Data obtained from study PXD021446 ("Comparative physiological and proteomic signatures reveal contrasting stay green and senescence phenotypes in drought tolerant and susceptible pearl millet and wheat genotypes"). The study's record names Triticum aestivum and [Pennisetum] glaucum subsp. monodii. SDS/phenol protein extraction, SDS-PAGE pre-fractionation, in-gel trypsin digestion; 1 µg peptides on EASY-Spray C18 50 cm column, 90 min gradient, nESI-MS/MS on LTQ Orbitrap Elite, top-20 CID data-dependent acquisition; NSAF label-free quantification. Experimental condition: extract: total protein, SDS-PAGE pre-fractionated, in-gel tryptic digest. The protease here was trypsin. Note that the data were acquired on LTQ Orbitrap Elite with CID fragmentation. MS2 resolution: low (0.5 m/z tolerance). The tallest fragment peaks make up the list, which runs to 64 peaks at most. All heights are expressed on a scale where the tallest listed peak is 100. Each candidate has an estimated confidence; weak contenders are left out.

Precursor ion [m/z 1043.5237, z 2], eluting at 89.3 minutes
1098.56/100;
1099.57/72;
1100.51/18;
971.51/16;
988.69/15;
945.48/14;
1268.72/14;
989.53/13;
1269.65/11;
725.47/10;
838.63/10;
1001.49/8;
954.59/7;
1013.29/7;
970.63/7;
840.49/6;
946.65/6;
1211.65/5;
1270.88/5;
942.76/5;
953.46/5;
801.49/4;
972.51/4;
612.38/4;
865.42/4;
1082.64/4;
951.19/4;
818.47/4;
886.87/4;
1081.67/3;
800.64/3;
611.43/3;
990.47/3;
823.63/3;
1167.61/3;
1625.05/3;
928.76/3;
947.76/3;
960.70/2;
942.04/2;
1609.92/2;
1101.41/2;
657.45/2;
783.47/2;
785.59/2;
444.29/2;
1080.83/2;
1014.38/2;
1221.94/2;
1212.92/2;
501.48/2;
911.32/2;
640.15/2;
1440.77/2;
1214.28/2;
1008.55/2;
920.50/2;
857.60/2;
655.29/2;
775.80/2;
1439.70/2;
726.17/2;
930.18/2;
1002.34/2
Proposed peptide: SVQFGQK[Carbamyl]GIPYLNTYDGR
Assignment confidence: 0.90
Formula: C93H140N26O29
Mass error: +2.3 ppm
Bond coverage: 8 of 17
Protein: 40S ribosomal protein S4 (CFC21_005863, A0A9R1DL88)
Neutral mass: 2085.033 Da
Annotated peaks:
b4-H2O 444.29
b5-H2O 501.48
y5 611.43
y6 725.47
b7-H2O 800.64
b7-NH3 801.49
b7 818.47
y7 838.63
b8-H2O 857.60
a9 960.70
b9-H2O 970.63
b9-NH3 971.51
b9-NH3 isotope 972.51
b9 988.69
y8 1001.49
y8 isotope 1002.34
y9-NH3 1081.67
y9 1098.56
y9 isotope 1099.57
y10 1211.65
y11 1268.72
y11 isotope 1269.65
y14 1625.05